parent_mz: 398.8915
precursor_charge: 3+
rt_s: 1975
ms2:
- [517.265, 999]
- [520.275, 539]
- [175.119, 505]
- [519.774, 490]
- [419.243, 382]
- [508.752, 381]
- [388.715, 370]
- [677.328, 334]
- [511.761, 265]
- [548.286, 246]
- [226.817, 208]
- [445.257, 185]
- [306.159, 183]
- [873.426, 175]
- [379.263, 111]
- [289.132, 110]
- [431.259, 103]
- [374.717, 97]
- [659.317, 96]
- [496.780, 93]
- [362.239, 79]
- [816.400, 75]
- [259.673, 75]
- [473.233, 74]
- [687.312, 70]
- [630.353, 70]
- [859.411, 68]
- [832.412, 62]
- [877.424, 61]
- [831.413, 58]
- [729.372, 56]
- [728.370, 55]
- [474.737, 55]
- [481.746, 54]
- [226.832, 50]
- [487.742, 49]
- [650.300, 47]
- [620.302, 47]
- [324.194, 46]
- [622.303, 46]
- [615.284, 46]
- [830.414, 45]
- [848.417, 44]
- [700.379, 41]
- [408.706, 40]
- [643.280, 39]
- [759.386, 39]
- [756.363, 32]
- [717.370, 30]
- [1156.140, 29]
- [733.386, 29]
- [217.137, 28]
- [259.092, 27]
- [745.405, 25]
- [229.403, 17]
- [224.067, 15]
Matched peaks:
175.119,y1+
306.159,y2+
419.243,y3+
548.286,y4+
677.328,y5+
362.239,b1+
259.673,b2++
324.194,b3++
388.715,b4++
445.257,b5++
289.132,y2-NH3+
659.317,y5-H2O+
816.400,y6-NH3+
408.706,y6-NH3++
630.353,b3-NH3+
Suggested sequence: [+304.2071]-GREELMR, firm
Theoretical neutral mass: 1193.6511 Da; Precursor error: +1.3 ppm; Share of listed intensity explained: 37%; Backbone bonds with an ion: 6 of 6; Stretches of unproven order: none

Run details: The sample is from Bdellovibrio bacteriovorus HD100. Experimental condition: strain: HD100 and K-12 MG1655; material: cell pellet; genotype: wild type; medium: Ca/HEPES buffer. Protease: trypsin. Spectra were acquired on Orbitrap Fusion Lumos.